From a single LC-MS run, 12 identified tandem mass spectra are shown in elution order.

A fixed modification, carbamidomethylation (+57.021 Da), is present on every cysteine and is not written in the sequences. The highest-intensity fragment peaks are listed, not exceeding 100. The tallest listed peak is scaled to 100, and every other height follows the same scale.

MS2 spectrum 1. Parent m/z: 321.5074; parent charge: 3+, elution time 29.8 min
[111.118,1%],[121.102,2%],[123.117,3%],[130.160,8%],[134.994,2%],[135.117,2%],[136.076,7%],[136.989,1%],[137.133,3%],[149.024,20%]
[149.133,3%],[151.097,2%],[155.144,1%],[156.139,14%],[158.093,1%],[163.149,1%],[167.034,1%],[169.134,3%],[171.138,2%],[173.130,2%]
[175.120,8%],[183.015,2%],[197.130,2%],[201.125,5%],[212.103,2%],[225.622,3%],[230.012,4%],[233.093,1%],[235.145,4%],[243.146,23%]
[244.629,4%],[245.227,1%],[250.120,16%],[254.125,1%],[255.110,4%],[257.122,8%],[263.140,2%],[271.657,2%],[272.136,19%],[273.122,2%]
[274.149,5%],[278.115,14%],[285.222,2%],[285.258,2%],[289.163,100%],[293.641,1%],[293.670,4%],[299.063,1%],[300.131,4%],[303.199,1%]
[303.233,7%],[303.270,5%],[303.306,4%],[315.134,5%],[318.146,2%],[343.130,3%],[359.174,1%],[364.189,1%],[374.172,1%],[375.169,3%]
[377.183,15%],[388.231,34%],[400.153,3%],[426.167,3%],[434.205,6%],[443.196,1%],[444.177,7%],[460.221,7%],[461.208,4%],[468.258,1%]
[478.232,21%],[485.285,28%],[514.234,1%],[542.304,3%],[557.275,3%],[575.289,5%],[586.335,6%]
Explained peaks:
y1: 175.120
y2: 289.163
y3: 388.231
y4: 485.285
y4^2: 243.146
y5: 586.335
y5^2: 293.670
b2: 278.115
b3: 377.183
b4: 478.232
b5: 575.289
y1-NH3: 158.093
y2-NH3: 272.136
y4-NH3: 468.258
b3-H2O: 359.174
b4-H2O: 460.221
b4-NH3: 461.208
b5-H2O: 557.275
a2: 250.120
PV-CO internal: 169.134
VT-CO internal: 173.130
PV internal: 197.130
VT internal: 201.125
YV-CO internal: 235.145
YV internal: 263.140
YVT internal: 364.189
imm. Y: 136.076
Interpretation: NYVTPVNR
Posterior probability: 99%
Formula: C42H67N13O13; Precursor mass error: +2.3 ppm; Intensity explained: 66%; Protein match: Growth factor receptor-bound protein 2 (GRB2, P62993)

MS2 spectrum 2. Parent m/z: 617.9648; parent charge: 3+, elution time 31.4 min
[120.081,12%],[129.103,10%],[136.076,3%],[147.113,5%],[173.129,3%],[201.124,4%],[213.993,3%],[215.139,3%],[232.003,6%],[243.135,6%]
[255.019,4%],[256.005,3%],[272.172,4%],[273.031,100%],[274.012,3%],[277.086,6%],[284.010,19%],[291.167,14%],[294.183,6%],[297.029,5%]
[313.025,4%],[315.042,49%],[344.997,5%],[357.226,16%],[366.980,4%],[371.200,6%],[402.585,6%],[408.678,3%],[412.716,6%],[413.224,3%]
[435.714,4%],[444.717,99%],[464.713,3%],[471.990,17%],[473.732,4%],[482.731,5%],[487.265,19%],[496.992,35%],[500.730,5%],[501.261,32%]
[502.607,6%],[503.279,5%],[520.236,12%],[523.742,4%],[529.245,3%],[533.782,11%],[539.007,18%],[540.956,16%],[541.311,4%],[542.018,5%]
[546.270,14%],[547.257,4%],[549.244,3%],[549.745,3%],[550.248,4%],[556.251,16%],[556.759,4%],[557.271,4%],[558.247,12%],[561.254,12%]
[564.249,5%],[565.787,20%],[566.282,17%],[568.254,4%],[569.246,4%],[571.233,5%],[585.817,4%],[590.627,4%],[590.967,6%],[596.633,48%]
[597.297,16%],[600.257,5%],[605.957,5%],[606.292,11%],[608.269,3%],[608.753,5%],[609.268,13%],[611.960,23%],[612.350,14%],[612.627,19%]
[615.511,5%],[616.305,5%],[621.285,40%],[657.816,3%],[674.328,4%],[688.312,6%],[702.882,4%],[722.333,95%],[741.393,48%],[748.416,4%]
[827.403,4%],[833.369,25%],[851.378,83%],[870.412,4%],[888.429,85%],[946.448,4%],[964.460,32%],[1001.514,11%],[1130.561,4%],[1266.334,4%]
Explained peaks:
y1: 147.113
y3: 291.167
y5: 520.236
y6: 621.285
y7: 722.333
y8: 851.378
y9: 964.460
y9^2: 482.731
y10^2: 556.251
b2: 201.124
b3: 357.226
b5: 541.311
b6: 612.350
b7: 741.393
b7^2: 371.200
b8: 888.429
b8^2: 444.717
b9: 1001.514
b9^2: 501.261
b10: 1130.561
b10^2: 565.787
b11^2: 616.305
y1-H2O: 129.103
y8-H2O: 833.369
y9-H2O: 946.448
y9-H2O^2: 473.732
b8-H2O: 870.412
b8-H2O^2: 435.714
b10-NH3^2: 557.271
b12-H2O^2: 657.816
a2: 173.129
precursor-CH4SO^3: 596.633
precursor-H2O^3: 611.960
IE-CO internal: 215.139
IE internal: 243.135
EM[+15.9949] internal: 277.086
Interpretation: SLRPSAEM[+15.9949]IETTNDSGK
Posterior probability: 99%
Formula: C74H126N22O31S; Precursor mass error: +2.5 ppm; Intensity explained: 57%; Protein match: Zinc finger MYM-type protein 6 (ZMYM6, O95789)

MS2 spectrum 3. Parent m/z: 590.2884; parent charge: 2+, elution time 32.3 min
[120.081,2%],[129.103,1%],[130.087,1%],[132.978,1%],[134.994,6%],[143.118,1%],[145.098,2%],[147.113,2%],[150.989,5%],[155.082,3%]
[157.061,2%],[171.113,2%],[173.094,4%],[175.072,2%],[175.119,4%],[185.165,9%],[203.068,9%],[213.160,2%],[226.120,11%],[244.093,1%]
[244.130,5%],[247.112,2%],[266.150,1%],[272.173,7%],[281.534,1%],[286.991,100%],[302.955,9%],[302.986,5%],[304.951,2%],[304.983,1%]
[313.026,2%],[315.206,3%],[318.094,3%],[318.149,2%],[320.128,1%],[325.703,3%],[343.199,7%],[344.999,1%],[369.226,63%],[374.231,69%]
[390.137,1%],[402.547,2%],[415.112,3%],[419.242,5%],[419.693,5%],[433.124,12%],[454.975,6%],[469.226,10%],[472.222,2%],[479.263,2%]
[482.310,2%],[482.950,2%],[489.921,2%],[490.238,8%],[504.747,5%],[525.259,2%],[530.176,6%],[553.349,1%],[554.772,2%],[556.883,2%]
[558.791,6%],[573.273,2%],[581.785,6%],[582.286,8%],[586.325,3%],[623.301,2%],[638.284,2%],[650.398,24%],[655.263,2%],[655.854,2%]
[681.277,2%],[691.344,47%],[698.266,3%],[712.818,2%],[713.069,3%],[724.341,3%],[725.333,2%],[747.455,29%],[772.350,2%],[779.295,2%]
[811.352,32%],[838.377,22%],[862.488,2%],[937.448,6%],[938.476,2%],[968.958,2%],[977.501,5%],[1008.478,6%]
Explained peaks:
y1: 175.119
y2: 272.173
y3: 369.226
y4: 482.310
y5: 553.349
y6: 650.398
y6^2: 325.703
y7: 747.455
y7^2: 374.231
y8: 862.488
y9: 977.501
b2: 203.068
b3: 318.094
b4: 433.124
b5: 530.176
b7: 698.266
b8: 811.352
b4-H2O: 415.112
a2: 175.072
PPA internal: 266.150
Interpretation: SDDDPPAIPPR
Posterior probability: 99%
Formula: C50H78N14O19; Precursor mass error: +4.6 ppm; Intensity explained: 42%; Protein match: Son of sevenless homolog 2 (SOS2, Q07890)

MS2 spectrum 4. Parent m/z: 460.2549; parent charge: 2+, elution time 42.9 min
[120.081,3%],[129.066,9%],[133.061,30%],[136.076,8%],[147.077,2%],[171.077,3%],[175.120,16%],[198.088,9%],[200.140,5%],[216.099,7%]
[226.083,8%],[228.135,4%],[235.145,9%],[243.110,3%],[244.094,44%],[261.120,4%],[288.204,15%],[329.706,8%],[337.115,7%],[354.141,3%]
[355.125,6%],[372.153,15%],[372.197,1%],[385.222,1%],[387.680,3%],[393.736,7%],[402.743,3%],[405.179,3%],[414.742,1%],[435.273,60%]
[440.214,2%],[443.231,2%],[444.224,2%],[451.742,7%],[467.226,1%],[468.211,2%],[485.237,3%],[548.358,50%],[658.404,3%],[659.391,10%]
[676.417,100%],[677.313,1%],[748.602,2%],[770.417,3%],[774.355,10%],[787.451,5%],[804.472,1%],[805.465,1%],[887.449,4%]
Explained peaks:
y1: 175.120
y2: 288.204
y3: 435.273
y4: 548.358
y5: 676.417
y6: 804.472
y6^2: 402.743
b2: 244.094
b3: 372.153
b4: 485.237
y5-NH3: 659.391
y6-NH3: 787.451
b2-H2O: 226.083
b3-H2O: 354.141
b3-NH3: 355.125
b4-H2O: 467.226
b4-NH3: 468.211
a2: 216.099
precursor-NH3^2: 451.742
imm. F: 120.081
Interpretation: N[+0.9840]QQIFLR
Posterior probability: 95%
Alternative assignments: NQ[+0.9840]QIFLR - 5%
Positional isomers that this scan does not fully resolve.
Formula: C41H66N12O12; Precursor mass error: +3.2 ppm; Intensity explained: 71%; Protein match: Growth factor receptor-bound protein 2 (GRB2, P62993)

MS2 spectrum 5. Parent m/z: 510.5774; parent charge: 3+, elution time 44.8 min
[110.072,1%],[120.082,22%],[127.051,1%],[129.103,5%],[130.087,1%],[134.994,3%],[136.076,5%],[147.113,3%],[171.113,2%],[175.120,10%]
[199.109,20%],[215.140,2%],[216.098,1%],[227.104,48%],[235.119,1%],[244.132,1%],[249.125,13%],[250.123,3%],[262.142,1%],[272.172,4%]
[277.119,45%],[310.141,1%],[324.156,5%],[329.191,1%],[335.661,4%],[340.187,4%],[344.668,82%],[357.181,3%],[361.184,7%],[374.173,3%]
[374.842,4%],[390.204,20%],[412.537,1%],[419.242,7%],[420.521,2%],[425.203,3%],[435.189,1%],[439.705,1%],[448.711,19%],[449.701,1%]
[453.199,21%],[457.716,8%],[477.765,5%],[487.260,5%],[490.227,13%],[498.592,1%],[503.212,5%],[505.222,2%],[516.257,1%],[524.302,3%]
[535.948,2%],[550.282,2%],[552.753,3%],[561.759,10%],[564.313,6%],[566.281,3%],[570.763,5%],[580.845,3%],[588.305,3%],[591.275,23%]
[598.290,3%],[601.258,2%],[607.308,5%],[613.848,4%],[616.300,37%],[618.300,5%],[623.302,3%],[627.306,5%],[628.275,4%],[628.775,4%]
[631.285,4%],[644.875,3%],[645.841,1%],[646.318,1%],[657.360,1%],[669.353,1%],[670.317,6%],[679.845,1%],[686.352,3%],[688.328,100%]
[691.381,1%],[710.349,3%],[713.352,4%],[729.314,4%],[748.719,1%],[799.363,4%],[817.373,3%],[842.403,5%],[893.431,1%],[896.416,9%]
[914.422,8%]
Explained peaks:
y1: 175.120
y3: 361.184
y4: 490.227
y5: 591.275
y6: 688.328
y6^2: 344.668
y7: 817.373
y8: 914.422
y8^2: 457.716
y10^2: 570.763
y11^2: 627.306
b2: 277.119
b3: 390.204
b4: 487.260
b5: 616.300
b6: 713.352
b7: 842.403
y6-H2O: 670.317
y6-H2O^2: 335.661
y7-H2O: 799.363
y8-H2O: 896.416
y8-H2O^2: 448.711
y10-H2O^2: 561.759
y11-H2O^2: 618.300
b5-H2O: 598.290
a2: 249.125
a5: 588.305
PT-CO internal: 171.113
PT internal: 199.109
PE internal: 227.104
PEP internal: 324.156
EIP internal: 340.187
PEPT internal: 425.203
PEPE internal: 453.199
imm. F: 120.082
Interpretation: FEIPEPEPTEADR
Posterior probability: 99%
Formula: C67H100N16O25; Precursor mass error: +3.8 ppm; Intensity explained: 80%; Protein match: Son of sevenless homolog 1 (SOS1, Q07889)

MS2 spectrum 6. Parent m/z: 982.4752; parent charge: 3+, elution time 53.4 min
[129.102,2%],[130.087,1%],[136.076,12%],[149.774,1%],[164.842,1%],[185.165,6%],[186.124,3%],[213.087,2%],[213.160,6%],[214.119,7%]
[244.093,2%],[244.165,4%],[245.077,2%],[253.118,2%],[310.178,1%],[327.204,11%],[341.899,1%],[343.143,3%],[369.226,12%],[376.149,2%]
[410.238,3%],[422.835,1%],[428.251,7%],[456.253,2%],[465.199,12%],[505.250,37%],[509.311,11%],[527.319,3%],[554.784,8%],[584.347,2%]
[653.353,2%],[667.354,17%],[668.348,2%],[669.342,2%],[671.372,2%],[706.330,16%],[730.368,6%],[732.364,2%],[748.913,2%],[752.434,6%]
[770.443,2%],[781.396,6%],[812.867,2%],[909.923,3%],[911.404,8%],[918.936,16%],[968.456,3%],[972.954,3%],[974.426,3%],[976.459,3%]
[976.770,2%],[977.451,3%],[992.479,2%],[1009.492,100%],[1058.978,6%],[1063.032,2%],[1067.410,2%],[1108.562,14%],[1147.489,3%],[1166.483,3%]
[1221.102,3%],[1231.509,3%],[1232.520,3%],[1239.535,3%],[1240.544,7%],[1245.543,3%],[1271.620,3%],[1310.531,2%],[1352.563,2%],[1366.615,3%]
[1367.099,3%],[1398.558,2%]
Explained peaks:
y3: 369.226
y4: 456.253
y6: 667.354
y7: 781.396
y9: 1009.492
y9^2: 505.250
y10: 1108.562
y10^2: 554.784
y11: 1271.620
b2: 214.119
b3: 327.204
b4: 428.251
b5: 527.319
b6: 584.347
b7: 671.372
b8: 770.443
b3-NH3: 310.178
b4-H2O: 410.238
b5-H2O: 509.311
b8-H2O: 752.434
a2: 186.124
precursor-NH3^3: 976.459
VL-CO internal: 185.165
VL internal: 213.160
EN internal: 244.093
DE internal: 245.077
PMN internal: 343.143
imm. Y: 136.076
Interpretation: NVLTVGSVSSEELDENYVPMNPNSPPR at M+1
Posterior probability: 90%
Formula: C125H198N34O46S; Intensity explained: 65%; Protein match: GRB2-associated-binding protein 1 (GAB1, Q13480)

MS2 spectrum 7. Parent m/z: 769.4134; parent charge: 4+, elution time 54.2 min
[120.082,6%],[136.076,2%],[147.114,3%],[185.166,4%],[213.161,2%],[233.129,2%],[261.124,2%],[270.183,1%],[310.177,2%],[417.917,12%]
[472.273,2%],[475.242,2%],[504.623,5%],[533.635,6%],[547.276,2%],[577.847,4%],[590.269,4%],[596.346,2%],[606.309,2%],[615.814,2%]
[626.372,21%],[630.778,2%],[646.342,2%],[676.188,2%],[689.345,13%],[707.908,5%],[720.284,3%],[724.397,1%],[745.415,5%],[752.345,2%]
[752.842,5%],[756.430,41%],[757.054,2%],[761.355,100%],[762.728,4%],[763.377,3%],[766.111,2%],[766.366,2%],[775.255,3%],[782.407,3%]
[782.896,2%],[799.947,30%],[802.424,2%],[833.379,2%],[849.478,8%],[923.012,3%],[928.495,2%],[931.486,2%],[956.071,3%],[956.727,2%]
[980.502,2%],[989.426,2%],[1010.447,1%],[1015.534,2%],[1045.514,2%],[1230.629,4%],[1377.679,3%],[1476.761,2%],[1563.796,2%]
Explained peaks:
y10^2: 577.847
y11^2: 626.372
y11^3: 417.917
y12^2: 707.908
y12^3: 472.273
y13^2: 756.430
y13^3: 504.623
y14^2: 799.947
y14^3: 533.635
y15^2: 849.478
y16^2: 923.012
b3: 270.183
b6: 596.346
b7: 724.397
b9: 928.495
b10: 1015.534
b12: 1230.629
b13: 1377.679
b14: 1476.761
b15: 1563.796
PY-CO internal: 233.129
PY internal: 261.124
imm. F: 120.082
imm. Y: 136.076
Interpretation: VGLPTQQGFSSQFVSPYPPPLPQRPPPR
Posterior probability: 90%
Formula: C143H216N38O38; Precursor mass error: +3.5 ppm; Intensity explained: 46%; Protein match: Vacuolar protein sorting-associated protein 37B (VPS37B, Q9H9H4)

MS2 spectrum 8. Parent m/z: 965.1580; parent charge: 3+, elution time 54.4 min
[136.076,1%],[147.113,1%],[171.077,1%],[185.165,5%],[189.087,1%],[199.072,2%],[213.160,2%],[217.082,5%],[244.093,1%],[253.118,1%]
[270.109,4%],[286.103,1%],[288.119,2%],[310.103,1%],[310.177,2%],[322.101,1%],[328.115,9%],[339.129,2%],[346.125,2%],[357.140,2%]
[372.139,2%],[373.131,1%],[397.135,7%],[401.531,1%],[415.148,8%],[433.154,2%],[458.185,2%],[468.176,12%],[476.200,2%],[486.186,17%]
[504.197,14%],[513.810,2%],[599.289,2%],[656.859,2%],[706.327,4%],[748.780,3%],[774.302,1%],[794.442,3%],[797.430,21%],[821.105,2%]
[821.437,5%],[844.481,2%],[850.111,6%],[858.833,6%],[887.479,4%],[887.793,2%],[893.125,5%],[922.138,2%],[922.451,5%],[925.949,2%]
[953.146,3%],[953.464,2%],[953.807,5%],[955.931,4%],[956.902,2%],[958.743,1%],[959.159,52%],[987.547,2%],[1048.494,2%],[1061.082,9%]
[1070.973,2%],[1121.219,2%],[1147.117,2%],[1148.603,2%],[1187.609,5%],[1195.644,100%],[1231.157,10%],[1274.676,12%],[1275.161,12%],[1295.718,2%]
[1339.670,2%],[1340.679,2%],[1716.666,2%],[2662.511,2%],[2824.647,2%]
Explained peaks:
y8^2: 513.810
y11^2: 656.859
y13^2: 794.442
y15^2: 887.479
y17^2: 987.547
y18^2: 1061.082
y20^2: 1147.117
y21^2: 1195.644
y22^2: 1231.157
y23^2: 1274.676
y23^3: 850.111
y24^3: 893.125
y25^3: 922.138
b2: 217.082
b3: 346.125
b4: 433.154
b5: 504.197
b2-H2O: 199.072
b3-H2O: 328.115
b4-H2O: 415.148
b5-H2O: 486.186
a2: 189.087
a5: 476.200
precursor-H2O^3: 959.159
VL-CO internal: 185.165
VL internal: 213.160
PGD internal: 270.109
ESA internal: 288.119
Interpretation: ESESAPGDFSLSVKFGNDVQHFKVLR
Posterior probability: 90%
Formula: C129H197N35O41; Precursor mass error: +4.0 ppm; Intensity explained: 66%; Protein match: Growth factor receptor-bound protein 2 (GRB2, P62993)

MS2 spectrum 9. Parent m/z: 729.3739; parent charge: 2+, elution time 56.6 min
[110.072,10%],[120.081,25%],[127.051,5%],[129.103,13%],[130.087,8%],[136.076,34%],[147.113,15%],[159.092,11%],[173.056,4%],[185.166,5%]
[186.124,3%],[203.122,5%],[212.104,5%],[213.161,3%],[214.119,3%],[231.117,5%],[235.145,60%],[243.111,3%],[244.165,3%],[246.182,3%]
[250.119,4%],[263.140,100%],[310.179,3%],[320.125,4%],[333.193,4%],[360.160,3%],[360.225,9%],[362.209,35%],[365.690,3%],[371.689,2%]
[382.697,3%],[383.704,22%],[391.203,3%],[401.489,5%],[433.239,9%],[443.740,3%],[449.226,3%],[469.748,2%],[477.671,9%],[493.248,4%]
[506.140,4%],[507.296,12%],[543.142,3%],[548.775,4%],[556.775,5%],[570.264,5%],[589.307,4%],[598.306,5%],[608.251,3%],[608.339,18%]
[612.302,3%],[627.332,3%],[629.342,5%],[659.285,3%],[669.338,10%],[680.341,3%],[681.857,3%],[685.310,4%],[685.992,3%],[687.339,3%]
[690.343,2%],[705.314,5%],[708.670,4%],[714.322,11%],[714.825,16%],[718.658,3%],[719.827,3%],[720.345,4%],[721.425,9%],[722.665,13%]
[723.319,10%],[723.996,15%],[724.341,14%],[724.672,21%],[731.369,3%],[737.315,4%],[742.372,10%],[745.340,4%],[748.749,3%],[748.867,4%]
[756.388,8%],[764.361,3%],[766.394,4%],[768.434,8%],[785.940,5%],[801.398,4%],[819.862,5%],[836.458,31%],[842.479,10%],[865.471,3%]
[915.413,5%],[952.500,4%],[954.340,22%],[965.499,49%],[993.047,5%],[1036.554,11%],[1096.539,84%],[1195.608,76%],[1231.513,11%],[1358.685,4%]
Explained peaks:
y1: 147.113
y2: 246.182
y3: 360.225
y4: 507.296
y5: 608.339
y6: 721.425
y7: 836.458
y8: 965.499
y9: 1096.539
y9^2: 548.775
y10: 1195.608
y10^2: 598.306
y11: 1358.685
b2: 263.140
b3: 362.209
b4: 493.248
b6: 737.315
y1-H2O: 129.103
y1-NH3: 130.087
y10-H2O^2: 589.307
a2: 235.145
NV-CO internal: 186.124
VM-CO internal: 203.122
NV internal: 214.119
VM internal: 231.117
VME internal: 360.160
imm. F: 120.081
imm. Y: 136.076
Interpretation: VYVMEDITFNVK
Posterior probability: 99%
Formula: C67H104N14O20S; Precursor mass error: +4.1 ppm; Intensity explained: 59%; Protein match: GRB2-associated and regulator of MAPK protein 1 (GAREM1, Q9H706)

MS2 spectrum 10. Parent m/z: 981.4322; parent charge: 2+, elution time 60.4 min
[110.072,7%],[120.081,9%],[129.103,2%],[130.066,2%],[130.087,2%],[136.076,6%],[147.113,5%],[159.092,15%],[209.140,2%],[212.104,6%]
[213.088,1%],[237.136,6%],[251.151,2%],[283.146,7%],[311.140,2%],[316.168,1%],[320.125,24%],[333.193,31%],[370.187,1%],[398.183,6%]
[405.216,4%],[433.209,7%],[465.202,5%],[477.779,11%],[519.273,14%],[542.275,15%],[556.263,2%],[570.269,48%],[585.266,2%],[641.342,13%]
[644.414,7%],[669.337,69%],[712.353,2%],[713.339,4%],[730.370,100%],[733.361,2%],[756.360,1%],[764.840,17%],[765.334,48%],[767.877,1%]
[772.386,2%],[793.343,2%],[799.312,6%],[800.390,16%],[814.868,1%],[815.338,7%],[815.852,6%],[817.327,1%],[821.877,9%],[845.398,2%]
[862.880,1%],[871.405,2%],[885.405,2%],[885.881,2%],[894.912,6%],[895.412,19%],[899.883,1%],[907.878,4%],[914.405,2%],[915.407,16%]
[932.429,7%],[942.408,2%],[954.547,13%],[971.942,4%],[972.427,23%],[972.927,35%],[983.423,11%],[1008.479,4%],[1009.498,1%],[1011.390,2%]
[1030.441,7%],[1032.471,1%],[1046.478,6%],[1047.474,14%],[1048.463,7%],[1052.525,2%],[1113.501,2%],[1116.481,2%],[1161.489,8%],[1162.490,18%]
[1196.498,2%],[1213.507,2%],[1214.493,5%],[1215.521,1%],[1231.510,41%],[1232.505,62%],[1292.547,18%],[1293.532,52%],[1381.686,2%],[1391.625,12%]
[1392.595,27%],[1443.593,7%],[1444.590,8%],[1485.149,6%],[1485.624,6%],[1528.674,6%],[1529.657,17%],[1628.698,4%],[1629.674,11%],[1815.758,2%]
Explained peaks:
y1: 147.113
y2: 333.193
y3: 519.273
y5: 730.370
y6: 845.398
y7: 932.429
y9: 1162.490
y10: 1293.532
y11: 1392.595
y12: 1529.657
y12^2: 765.334
y13^2: 821.877
y14^2: 895.412
b3: 320.125
b4: 433.209
b5: 570.269
b6: 669.337
b8: 915.407
b9: 1030.441
b11: 1232.505
b13: 1443.593
b14: 1629.674
b14^2: 815.338
b15: 1815.758
y1-H2O: 129.103
y1-NH3: 130.087
y2-NH3: 316.168
y5-NH3: 713.339
b11-H2O: 1214.493
a4: 405.216
a5: 542.275
a6: 641.342
precursor-H2O^2: 972.427
precursor-NH3^2: 972.927
HV-CO internal: 209.140
PN internal: 212.104
DP internal: 213.088
HV internal: 237.136
IH internal: 251.151
PNW internal: 398.183
imm. H: 110.072
imm. F: 120.081
imm. W: 159.092
b13 isotope: 1444.590
Interpretation: GDFIHVMDN[+0.9840]SDPNWWK
Posterior probability: 99%
Formula: C89H120N22O27S; Precursor mass error: +4.3 ppm; Intensity explained: 72%; Protein match: Growth factor receptor-bound protein 2 (GRB2, P62993)

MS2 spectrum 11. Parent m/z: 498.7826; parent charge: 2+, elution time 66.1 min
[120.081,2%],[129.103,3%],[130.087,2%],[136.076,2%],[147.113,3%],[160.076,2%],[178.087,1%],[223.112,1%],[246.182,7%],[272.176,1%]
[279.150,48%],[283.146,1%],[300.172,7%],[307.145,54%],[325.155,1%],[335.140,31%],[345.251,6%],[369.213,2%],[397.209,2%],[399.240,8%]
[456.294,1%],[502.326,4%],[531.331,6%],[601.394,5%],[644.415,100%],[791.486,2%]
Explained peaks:
y1: 147.113
y2: 246.182
y3: 345.251
y4: 531.331
y5: 644.415
y6: 791.486
y1-H2O: 129.103
y1-NH3: 130.087
b2-H2O: 335.140
a1: 178.087
a2: 325.155
LW-CO internal: 272.176
LW internal: 300.172
LWV internal: 399.240
imm. F: 120.081
imm. Y: 136.076
Interpretation: [+42.0106]-YFLWVVK
Posterior probability: 99%
Formula: C53H73N9O10; Precursor mass error: +2.6 ppm; Intensity explained: 60%; Protein match: Growth factor receptor-bound protein 2 (GRB2, P62993)

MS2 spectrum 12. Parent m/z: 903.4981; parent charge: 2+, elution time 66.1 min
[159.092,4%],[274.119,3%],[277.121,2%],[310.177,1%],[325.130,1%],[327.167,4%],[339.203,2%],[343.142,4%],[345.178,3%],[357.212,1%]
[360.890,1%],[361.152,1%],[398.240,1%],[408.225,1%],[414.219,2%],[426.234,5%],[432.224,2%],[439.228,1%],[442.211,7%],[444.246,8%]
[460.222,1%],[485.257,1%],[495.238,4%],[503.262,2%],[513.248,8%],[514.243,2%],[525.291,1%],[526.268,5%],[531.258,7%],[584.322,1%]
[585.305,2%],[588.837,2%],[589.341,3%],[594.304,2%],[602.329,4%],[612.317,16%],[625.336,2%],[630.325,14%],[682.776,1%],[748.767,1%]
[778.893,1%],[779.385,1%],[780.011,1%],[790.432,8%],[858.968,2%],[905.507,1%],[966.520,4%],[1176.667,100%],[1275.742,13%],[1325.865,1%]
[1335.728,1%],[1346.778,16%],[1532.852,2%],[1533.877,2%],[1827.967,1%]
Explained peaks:
y3: 439.228
y4: 526.268
y5: 625.336
y8: 966.520
y10: 1176.667
y10^2: 588.837
y11: 1275.742
y12: 1346.778
y14: 1532.852
b2: 274.119
b3: 361.152
b4: 460.222
b5: 531.258
b6: 630.325
b3-H2O: 343.142
b4-H2O: 442.211
b5-H2O: 513.248
b6-H2O: 612.317
a4: 432.224
a5: 503.262
a6: 602.329
SSVA internal: 345.178
SVAV internal: 357.212
imm. W: 159.092
Interpretation: WSSVAVPLDLLVSTYR
Posterior probability: 98%
Formula: C84H132N20O24; Precursor mass error: +5.2 ppm; Intensity explained: 77%; Protein match: GRB2-associated and regulator of MAPK protein 1 (GAREM1, Q9H706)

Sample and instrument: Sample origin: Homo sapiens. Digestion protease: trypsin. Precursors were fragmented using HCD.